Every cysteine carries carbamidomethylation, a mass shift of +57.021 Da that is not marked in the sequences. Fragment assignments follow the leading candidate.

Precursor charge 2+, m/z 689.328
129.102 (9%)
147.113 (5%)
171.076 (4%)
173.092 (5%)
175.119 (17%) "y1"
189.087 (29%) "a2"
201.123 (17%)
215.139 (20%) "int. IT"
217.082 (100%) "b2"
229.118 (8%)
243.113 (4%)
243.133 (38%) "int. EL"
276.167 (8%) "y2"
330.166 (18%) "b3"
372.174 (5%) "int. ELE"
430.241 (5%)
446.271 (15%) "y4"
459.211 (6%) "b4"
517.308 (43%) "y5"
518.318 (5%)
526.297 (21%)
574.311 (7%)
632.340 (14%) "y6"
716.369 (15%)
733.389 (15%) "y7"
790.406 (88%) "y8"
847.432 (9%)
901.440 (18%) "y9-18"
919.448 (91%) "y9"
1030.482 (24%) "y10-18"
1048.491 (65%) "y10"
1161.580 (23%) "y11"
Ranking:
1. SELEEGTDAGITR - high
Modifications: none
Formula: C55H92N16O25
Intensity explained: 85%
Bonds covered: 10 of 12
Measured neutral mass: 1376.641 Da
Residues the ladder does not order: S1-E2, G10-I11

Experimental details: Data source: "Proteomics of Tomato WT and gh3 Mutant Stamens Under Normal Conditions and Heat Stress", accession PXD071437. The sample was obtained from Solanum lycopersicum. The sample: strain: Micro-Tom; material: stamens from 10 mm floral buds. The sample was digested using trypsin. Data acquired on Q Exactive.